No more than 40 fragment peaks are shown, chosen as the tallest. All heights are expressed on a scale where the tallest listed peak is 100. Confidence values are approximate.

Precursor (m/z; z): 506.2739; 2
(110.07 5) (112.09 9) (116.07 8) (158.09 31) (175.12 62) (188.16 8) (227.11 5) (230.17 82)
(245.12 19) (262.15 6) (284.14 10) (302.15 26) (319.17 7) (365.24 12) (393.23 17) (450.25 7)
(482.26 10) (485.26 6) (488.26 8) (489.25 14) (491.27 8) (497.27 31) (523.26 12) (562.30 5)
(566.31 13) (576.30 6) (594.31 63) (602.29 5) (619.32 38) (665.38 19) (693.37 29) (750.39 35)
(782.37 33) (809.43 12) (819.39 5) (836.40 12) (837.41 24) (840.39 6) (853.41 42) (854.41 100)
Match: [TMT6plex]-YGGSVGSR [99%]
Modifications: a TMT 6/10/11-plex tag on the N-terminus; Theoretical neutral mass: 1010.5348 Da; Precursor error: -1.5 ppm; Bonds covered: 6 of 7; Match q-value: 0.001; From protein: UBX domain-containing protein 1 (Ubxn1, Q922Y1); Residues: 179-186; Observed mass: 1010.533 Da; Order taken from the database: G3-S4
Peak annotations: 112.09 imm R-NH3, 158.09 y1-NH3, 175.12 y1, 230.17 cleaved tag, 245.12 y2-NH3, 262.15 y2, 302.15 y3-NH3, 319.17 y3, 365.24 a1, 393.23 b1, 450.25 b2, 497.27 precursor-H2O(2+), 562.30 y6, 566.31 a4, 576.30 b4-H2O, 594.31 b4, 602.29 y7-NH3, 619.32 y7, 665.38 a5, 693.37 b5, 750.39 b6

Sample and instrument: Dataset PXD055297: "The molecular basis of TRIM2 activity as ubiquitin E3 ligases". The study covers Homo sapiens and Mus musculus. Experimental condition: method: TMT isobaric labelling, high pH reversed-phase fractionation, nanoLC-MS/MS DDA; fraction: fraction 7. Cleaved with trypsin. Fragmentation by HCD.